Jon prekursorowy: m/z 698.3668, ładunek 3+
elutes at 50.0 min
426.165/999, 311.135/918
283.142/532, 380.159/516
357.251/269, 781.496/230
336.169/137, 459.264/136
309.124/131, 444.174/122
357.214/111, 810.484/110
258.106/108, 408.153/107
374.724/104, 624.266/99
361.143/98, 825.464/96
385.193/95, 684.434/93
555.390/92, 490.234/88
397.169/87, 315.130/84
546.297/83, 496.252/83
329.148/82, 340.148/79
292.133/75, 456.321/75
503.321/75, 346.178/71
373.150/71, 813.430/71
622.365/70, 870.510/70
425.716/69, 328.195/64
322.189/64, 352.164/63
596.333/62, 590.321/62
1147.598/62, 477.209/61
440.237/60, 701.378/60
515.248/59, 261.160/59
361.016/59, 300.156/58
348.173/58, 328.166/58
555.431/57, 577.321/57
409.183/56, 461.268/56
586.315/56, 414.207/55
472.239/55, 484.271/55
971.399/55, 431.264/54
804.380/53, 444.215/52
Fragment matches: 503.321: y4, 810.484: y7 +HGL, 596.333: y10²⁺ +YFA, 825.464: y14²⁺, 258.106: b3 +EGA, 329.148: b4 +A, 444.174: b5 +D, 357.214: y3-H2O, 311.135: b4-H2O, 426.165: b5-H2O, 624.266: b7-H2O, 315.130: internal GAAD, 328.166: internal PTF-H2O, 346.178: internal PTF, 459.264: internal PTFL
ID: EGAADPTFLYFAHGLKEVK (0.90)
PTMs: none; Calculated monoisotopic mass: 2092.0629 Da; Matched intensity: 40%; Backbone bonds with an ion: 6 of 18; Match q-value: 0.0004; From protein: Translationally-controlled tumor protein homolog (TCTP, Q9M5G3); Position in protein: 149-167; Protein's organism: Hordeum vulgare; Neutral mass: 2092.079 Da; Stretches of unproven order: E1-A3, P6-L9, Y10-A12, H13-L15, K16-K19

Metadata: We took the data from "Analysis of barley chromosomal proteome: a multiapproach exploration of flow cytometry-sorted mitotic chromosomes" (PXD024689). organism=Hordeum vulgare. Sample conditions: strain: Morex. Proteins were subjected to digestion with trypsin. The instrument in this experiment was maXis.